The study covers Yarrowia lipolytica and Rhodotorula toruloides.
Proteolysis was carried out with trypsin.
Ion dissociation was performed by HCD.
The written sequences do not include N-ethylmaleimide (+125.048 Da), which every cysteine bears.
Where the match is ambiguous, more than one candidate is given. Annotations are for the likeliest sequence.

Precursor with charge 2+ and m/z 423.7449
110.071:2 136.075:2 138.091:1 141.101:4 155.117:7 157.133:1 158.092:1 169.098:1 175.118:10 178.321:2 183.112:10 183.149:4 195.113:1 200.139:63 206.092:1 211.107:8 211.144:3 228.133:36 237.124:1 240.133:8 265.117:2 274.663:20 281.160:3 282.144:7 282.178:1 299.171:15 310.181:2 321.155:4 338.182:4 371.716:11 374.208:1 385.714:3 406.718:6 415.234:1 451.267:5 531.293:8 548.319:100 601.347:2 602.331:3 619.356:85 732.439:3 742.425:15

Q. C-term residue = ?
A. Arginine (R).

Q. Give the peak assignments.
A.
136.075	imm Y
141.101	int AP-28
158.092	y1-17
169.098	int AP
175.118	y1
183.149	int PL-28
200.139	a2
211.107	b2-17
211.144	int PL
228.133	b2
274.663	y4^2+
281.160	b3-18
282.144	b3-17
299.171	b3
310.181	y5^2+
321.155	y2-17
338.182	y2
374.208	int PLY
415.234	precursor-17^2+
451.267	y3
531.293	y4-17
548.319	y4
602.331	y5-17
619.356	y5
732.439	y6

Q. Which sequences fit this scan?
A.
  NLAPLYR (0.99)

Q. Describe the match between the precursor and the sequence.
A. Theory gives m/z 423.7452; the error is then -0.8 ppm.

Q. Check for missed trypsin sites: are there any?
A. None were missed.

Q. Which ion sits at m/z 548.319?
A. The peak at m/z 548.319 belongs to y4, i.e. the last 4 residues (PLYR), charge 1+.